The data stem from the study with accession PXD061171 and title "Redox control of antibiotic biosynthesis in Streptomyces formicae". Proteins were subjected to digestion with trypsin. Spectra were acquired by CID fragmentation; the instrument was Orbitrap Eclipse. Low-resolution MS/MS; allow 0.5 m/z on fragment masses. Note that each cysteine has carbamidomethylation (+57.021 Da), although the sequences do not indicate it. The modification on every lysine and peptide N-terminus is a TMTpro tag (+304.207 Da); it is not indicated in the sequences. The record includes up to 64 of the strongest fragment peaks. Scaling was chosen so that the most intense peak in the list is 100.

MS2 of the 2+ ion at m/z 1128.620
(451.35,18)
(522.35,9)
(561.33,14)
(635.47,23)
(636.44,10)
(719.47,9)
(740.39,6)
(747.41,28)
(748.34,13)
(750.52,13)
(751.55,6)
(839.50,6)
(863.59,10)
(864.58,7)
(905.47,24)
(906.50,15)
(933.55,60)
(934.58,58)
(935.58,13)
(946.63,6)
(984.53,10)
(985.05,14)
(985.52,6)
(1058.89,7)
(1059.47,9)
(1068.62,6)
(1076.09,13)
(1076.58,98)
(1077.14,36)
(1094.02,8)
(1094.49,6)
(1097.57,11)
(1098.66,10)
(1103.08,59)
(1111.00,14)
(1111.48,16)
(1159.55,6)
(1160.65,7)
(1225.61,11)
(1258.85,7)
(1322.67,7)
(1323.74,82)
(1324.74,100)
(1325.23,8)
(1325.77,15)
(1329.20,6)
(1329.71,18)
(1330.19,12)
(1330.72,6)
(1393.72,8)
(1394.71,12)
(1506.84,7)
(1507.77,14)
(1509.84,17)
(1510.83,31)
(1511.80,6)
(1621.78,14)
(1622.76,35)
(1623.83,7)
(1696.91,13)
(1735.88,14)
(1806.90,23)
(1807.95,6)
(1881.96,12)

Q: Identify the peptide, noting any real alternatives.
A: AGQWWPEYALDLAK
Match confidence: near certain

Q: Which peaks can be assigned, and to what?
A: 451.35 (y1), 522.35 (y2), 635.47 (y3), 750.52 (y4), 863.59 (y5), 1097.57 (y7), 1323.74 (y9), 1509.84 (y10), 561.33 (b3), 747.41 (b4), 933.55 (b5), 1159.55 (b7), 1322.67 (b8), 1393.72 (b9), 1506.84 (b10), 1621.78 (b11), 839.50 (y11-H2O 2+), 1806.90 (y12-NH3), 719.47 (a4), 905.47 (a5), 636.44 (y3 13C), 748.34 (b4 13C), 751.55 (y4 13C), 1807.95 (y12-NH3 13C)

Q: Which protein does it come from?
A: Glucanase (KY5_2990c, A0A291Q8X3), residues 327 to 340.

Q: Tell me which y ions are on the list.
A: y1, y2, y3, y4, y5, y7, y9 and y10.

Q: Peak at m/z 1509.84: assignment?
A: The identity of the m/z 1509.84 peak is y10: the last 10 residues (WPEYALDLAK), charge 1+.

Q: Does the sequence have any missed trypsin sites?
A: No site was missed.